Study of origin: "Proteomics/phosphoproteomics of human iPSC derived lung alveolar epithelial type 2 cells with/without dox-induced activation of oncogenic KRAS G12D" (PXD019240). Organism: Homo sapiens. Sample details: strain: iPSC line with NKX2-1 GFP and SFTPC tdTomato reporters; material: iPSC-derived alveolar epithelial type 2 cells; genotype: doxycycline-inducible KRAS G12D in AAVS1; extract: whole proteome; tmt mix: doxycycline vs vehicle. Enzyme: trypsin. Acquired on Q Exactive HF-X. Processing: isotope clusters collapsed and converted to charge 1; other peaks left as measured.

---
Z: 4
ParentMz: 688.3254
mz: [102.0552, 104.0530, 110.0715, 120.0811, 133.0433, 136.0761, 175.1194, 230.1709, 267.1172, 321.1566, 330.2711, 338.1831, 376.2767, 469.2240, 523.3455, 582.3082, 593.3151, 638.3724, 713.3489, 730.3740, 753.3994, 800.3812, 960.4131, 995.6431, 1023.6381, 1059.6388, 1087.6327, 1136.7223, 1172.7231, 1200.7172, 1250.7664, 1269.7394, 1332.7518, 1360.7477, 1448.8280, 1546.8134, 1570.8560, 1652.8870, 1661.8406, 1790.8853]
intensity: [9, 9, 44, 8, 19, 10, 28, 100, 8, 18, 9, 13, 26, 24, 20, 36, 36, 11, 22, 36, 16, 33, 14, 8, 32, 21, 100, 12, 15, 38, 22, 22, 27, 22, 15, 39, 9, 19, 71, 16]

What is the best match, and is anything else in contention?
[TMT6plex]-FSEHK[TMT6plex]LC[Carbamidomethyl]ADDEC[Carbamidomethyl]SMLMYR - 99%

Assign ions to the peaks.
ion	m/z
imm(E)	102.0552
imm(M)	104.0530
imm(H)	110.0715
imm(F)	120.0811
imm(C(cam))	133.0433
imm(Y)	136.0761
y1	175.1194
intact tag	230.1709
y2-NH3	321.1566
y2	338.1831
y3	469.2240
y4	582.3082
b3	593.3151
y5	713.3489
b4	730.3740
y6	800.3812
y7	960.4131
a5	1059.6388
b5	1087.6327
a6	1172.7231
b6	1200.7172
a7	1332.7518
b7	1360.7477
b9	1546.8134
b10	1661.8406
b11	1790.8853

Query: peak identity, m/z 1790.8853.
The annotation at m/z 1790.8853 is b11, which stands for the first 11 residues (FSEHKLCADDE), charge 1+.